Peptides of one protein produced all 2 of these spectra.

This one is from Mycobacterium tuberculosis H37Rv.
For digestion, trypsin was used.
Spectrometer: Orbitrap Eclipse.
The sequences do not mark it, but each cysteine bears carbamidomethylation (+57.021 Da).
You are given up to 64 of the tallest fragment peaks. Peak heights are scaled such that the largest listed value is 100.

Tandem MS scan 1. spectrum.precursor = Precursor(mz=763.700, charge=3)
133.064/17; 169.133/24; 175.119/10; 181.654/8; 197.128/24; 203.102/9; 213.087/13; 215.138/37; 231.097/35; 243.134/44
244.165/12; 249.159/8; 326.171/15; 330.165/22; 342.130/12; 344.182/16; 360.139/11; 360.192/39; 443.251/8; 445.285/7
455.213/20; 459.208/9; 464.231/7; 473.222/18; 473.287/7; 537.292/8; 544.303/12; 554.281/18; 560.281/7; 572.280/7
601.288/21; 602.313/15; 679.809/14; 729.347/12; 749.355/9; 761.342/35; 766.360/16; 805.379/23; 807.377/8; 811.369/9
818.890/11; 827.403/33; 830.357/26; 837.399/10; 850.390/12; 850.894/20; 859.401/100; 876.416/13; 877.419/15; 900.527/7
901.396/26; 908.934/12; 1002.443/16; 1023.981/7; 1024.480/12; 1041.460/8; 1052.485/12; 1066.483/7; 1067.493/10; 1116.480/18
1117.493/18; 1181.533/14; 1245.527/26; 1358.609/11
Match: LETEVPVYLENTAGGDHAM(ox)AR, 99%
Matched peaks:
| m/z | ion |
|---|---|
| 175.119 | y(1) +R |
| 464.231 | y(4) +AM(ox)A |
| 601.288 | y(5) +H |
| 830.357 | y(8) +GGD |
| 901.396 | y(9) +A |
| 1002.443 | y(10) +T |
| 1116.480 | y(11) +N |
| 1245.527 | y(12) +E |
| 1358.609 | y(13) +L |
| 679.809 | y(13)++ |
| 761.342 | y(14)++ +Y |
| 859.401 | y(16)++ +PV |
| 908.934 | y(17)++ +V |
| 1023.981 | y(19)++ +TE |
| 243.134 | b(2) +LE |
| 344.182 | b(3) +T |
| 473.222 | b(4) +E |
| 537.292 | y(5)-CH4SO |
| 766.360 | y(8)-CH4SO |
| 837.399 | y(9)-CH4SO |
| 1052.485 | y(11)-CH4SO |
| 1181.533 | y(12)-CH4SO |
| 729.347 | y(14)-CH4SO++ |
| 827.403 | y(16)-CH4SO++ |
| 850.390 | y(16)-H2O++ |
| 850.894 | y(16)-NH3++ |
| 326.171 | b(3)-H2O |
| 455.213 | b(4)-H2O |
| 554.281 | b(5)-H2O |
| 215.138 | a(2) |
| 169.133 | int. VP-CO |
| 197.128 | int. VP |
| 203.102 | int. ET-CO |
| 213.087 | int. ET-H2O |
| 231.097 | int. ET |
| 330.165 | int. TEV |
| 342.130 | int. ETE-H2O |
| 360.139 | int. ETE |
| 360.192 | int. PVY |
| 459.208 | int. ETEV |
| 1024.480 | y(19)++ isotope |
| 1117.493 | y(11) isotope |

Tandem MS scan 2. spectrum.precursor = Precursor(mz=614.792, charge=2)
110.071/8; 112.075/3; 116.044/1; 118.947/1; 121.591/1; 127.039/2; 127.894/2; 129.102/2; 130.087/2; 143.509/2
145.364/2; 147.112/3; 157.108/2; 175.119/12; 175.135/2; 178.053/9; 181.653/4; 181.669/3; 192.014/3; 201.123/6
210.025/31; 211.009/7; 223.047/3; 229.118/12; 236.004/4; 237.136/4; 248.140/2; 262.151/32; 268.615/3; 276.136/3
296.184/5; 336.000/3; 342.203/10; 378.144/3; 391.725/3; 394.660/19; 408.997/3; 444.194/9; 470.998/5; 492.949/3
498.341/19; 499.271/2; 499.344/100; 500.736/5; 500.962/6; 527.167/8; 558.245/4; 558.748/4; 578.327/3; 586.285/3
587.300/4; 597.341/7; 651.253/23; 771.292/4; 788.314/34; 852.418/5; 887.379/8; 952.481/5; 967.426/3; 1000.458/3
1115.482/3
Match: IDLVHCNDSR, 99%
Matched peaks:
| m/z | ion |
|---|---|
| 175.119 | y(1) +R |
| 262.151 | y(2) +S |
| 651.253 | y(5) +CND |
| 788.314 | y(6) +H |
| 394.660 | y(6)++ |
| 887.379 | y(7) +V |
| 444.194 | y(7)++ |
| 1000.458 | y(8) +L |
| 500.736 | y(8)++ |
| 1115.482 | y(9) +D |
| 558.245 | y(9)++ |
| 229.118 | b(2) +ID |
| 342.203 | b(3) +L |
| 578.327 | b(5) +VH |
| 852.418 | b(7) +CN |
| 967.426 | b(8) +D |
| 157.108 | y(1)-H2O |
| 771.292 | y(6)-NH3 |
| 201.123 | a(2) |
| 237.136 | int. VH |
| 527.167 | int. HCND |
| 110.071 | Imm-H |
| 558.748 | y(9)++ isotope |

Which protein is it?
Probable endonuclease 4 (end, P9WQ13).

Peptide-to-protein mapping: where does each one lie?
LETEVPVYLENTAGGDHAMAR (120-140), IDLVHCNDSR (187-196).

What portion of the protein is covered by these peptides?
Covered: 31 of 252 residues = 12%.